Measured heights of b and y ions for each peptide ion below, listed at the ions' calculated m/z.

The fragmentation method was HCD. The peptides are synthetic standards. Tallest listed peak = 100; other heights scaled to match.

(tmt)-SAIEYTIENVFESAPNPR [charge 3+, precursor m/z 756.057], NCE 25
272.172=19.0 (y(2)); 459.227=5.0 (y(8)^2); 483.267=79.0 (y(4)); 501.323=6.0 (b(3)); 554.305=26.0 (y(5)); 630.366=18.0 (b(4)); 641.337=42.0 (y(6)); 770.379=42.0 (y(7))
793.429=19.0 (b(5)); 894.477=39.0 (b(6)); 917.448=100.0 (y(8)); 1007.561=29.0 (b(7)); 1016.516=10.0 (y(9)); 1130.559=10.0 (y(10)); 1136.604=14.0 (b(8)); 1250.647=8.0 (b(9))
1259.601=7.0 (y(11)); 1349.715=8.0 (b(10))

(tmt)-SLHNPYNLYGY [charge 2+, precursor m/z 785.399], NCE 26
182.081=2.0 (y(1)); 239.103=2.0 (y(2)); 389.724=5.0 (b(5)^2); 402.166=5.0 (y(3)); 430.286=3.0 (b(2)); 471.256=10.0 (b(6)^2); 515.250=1.0 (y(4)); 528.277=87.0 (b(7)^2)
567.345=14.0 (b(3)); 584.819=100.0 (b(8)^2); 666.351=23.0 (b(9)^2); 681.388=44.0 (b(4)); 694.862=20.0 (b(10)^2); 778.441=1.0 (b(5)); 889.409=8.0 (y(7)); 941.504=8.0 (b(6))
1003.452=1.0 (y(8)); 1055.547=10.0 (b(7)); 1168.631=8.0 (b(8))

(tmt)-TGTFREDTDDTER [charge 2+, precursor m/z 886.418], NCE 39
175.119=81.0 (y(1)); 304.162=12.0 (y(2)); 331.218=9.0 (b(1)); 388.239=6.0 (b(2)); 405.209=100.0 (y(3)); 489.287=10.0 (b(3)); 518.767=12.0 (b(7)^2); 520.236=66.0 (y(4))
626.804=18.0 (b(9)^2); 635.263=5.0 (y(5)); 636.355=6.0 (b(4)); 642.279=3.0 (y(10)^2); 684.317=26.0 (b(10)^2); 734.841=3.0 (b(11)^2); 736.311=35.0 (y(6)); 792.457=4.0 (b(5))
799.363=11.0 (b(12)^2); 851.338=5.0 (y(7)); 980.380=6.0 (y(8)); 1036.526=24.0 (b(7)); 1252.601=20.0 (b(9)); 1367.628=20.0 (b(10)); 1597.718=4.0 (b(12))

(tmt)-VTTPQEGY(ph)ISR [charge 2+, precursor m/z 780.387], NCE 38
175.119=55.0 (y(1)); 262.151=22.0 (y(2)); 329.239=100.0 (b(1)); 375.235=8.0 (y(3)); 430.286=63.0 (b(2)); 515.224=7.0 (y(8)^2); 531.334=82.0 (b(3)); 618.265=3.0 (y(4))
675.286=42.0 (y(5)); 756.445=20.0 (b(5)); 804.329=8.0 (y(6)); 885.488=21.0 (b(6)); 942.509=13.0 (b(7)); 1029.440=62.0 (y(8)); 1130.488=14.0 (y(9)); 1185.539=11.0 (b(8))
1231.535=36.0 (y(10)); 1298.623=3.0 (b(9))

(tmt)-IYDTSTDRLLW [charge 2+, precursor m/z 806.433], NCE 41
205.097=19.0 (y(1)); 318.181=10.0 (y(2)); 343.254=66.0 (b(1)); 506.318=26.0 (b(2)); 587.366=72.0 (y(4)); 591.304=26.0 (b(8)^2); 621.345=100.0 (b(3)); 647.846=4.0 (b(9)^2)
702.393=6.0 (y(5)); 704.388=12.0 (b(10)^2); 722.392=30.0 (b(4)); 803.441=5.0 (y(6)); 809.424=26.0 (b(5)); 890.473=10.0 (y(7)); 910.472=8.0 (b(6)); 991.521=62.0 (y(8))
1025.499=35.0 (b(7)); 1106.548=8.0 (y(9)); 1269.611=25.0 (y(10))

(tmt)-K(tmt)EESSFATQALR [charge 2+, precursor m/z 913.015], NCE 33
175.119=100.0 (y(1)); 288.203=6.0 (y(2)); 359.240=11.0 (y(3)); 487.299=10.0 (y(4)); 583.827=17.0 (b(6)^2); 587.428=44.0 (b(1)); 588.346=11.0 (y(5)); 619.345=25.0 (b(7)^2)
659.383=12.0 (y(6)); 669.869=21.0 (b(8)^2); 716.471=28.0 (b(2)); 733.898=71.0 (b(9)^2); 769.417=97.0 (b(10)^2); 825.959=46.0 (b(11)^2); 845.513=32.0 (b(3)); 893.484=11.0 (y(8))
932.545=10.0 (b(4)); 980.516=47.0 (y(9)); 1019.577=13.0 (b(5)); 1109.559=33.0 (y(10)); 1166.646=16.0 (b(6)); 1237.683=16.0 (b(7)); 1238.601=36.0 (y(11)); 1338.731=8.0 (b(8))
1466.789=11.0 (b(9)); 1537.826=10.0 (b(10)); 1650.910=21.0 (b(11))

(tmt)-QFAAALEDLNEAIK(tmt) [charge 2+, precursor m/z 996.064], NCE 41
358.229=100.0 (b(1)); 376.276=82.0 (y(1)); 489.360=35.0 (y(2)); 505.297=67.0 (b(2)); 560.397=36.0 (y(3)); 576.334=82.0 (b(3)); 647.371=76.0 (b(4)); 689.440=15.0 (y(4))
718.409=69.0 (b(5)); 803.482=17.0 (y(5)); 831.493=23.0 (b(6)); 916.567=20.0 (y(6)); 960.535=17.0 (b(7)); 1031.593=10.0 (y(7)); 1075.562=44.0 (b(8)); 1160.636=9.0 (y(8))
1188.646=6.0 (b(9)); 1273.720=5.0 (y(9)); 1302.689=8.0 (b(10)); 1344.757=4.0 (y(10)); 1415.794=4.0 (y(11)); 1431.732=6.0 (b(11)); 1486.831=2.0 (y(12)); 1502.769=4.0 (b(12))
1633.900=2.0 (y(13))

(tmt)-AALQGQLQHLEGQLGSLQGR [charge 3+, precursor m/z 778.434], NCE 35
175.119=15.0 (y(1)); 232.140=8.0 (y(2)); 301.207=11.0 (b(1)); 360.199=7.0 (y(3)); 372.244=22.0 (b(2)); 473.283=3.0 (y(4)); 485.328=41.0 (b(3)); 560.315=7.0 (y(5))
588.838=39.0 (b(9)^2); 613.387=42.0 (b(4)); 617.337=26.0 (y(6)); 645.380=13.0 (b(10)^2); 647.847=14.0 (y(12)^2); 670.409=26.0 (b(5)); 709.901=16.0 (b(11)^2); 730.421=20.0 (y(7))
738.412=6.0 (b(12)^2); 798.467=85.0 (b(6)); 802.441=10.0 (b(13)^2); 858.479=12.0 (y(8)); 911.551=46.0 (b(7)); 915.501=73.0 (y(9)); 1039.610=66.0 (b(8)); 1044.543=100.0 (y(10))
1157.627=73.0 (y(11)); 1176.669=6.0 (b(9)); 1294.686=40.0 (y(12)); 1422.745=12.0 (y(13)); 1535.829=5.0 (y(14))